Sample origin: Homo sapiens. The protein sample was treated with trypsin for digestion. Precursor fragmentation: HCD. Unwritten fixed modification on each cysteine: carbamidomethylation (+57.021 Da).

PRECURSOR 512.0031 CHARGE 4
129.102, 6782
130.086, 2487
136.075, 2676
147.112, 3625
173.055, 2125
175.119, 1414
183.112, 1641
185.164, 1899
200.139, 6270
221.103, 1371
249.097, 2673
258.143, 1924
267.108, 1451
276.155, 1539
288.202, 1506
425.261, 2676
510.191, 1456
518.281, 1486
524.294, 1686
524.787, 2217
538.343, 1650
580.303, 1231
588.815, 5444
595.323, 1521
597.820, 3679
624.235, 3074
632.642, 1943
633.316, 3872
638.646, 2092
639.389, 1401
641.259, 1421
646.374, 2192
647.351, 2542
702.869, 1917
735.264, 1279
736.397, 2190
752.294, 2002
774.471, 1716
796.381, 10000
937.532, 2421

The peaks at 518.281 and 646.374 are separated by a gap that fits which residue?
The two peaks differ by 128.093; this matches lysine (K), residue mass 128.095.

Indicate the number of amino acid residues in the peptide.
16 residues in total.

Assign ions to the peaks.
y1 +K: 147.112
y2 +E: 276.155
y4 +EL: 518.281
y5 +K: 646.374
y6 +K: 774.471
y7 +Y: 937.532
y9 2+ +EQ: 597.820
y10 2+ +V: 647.351
b5: 624.235
b6 +Q: 752.294
y1-H2O: 129.102
y1-NH3: 130.086
y2-H2O: 258.143
y8-H2O 2+: 524.294
y8-NH3 2+: 524.787
y9-H2O 2+: 588.815
y11-NH3 2+: 702.869
b6-NH3: 735.264
int. HE-H2O: 249.097
int. HE: 267.108
int. QHED: 510.191
immonium Y: 136.075

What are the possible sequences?
(carb)-AQHEDQVEQYKKELEK (confidence 0.99)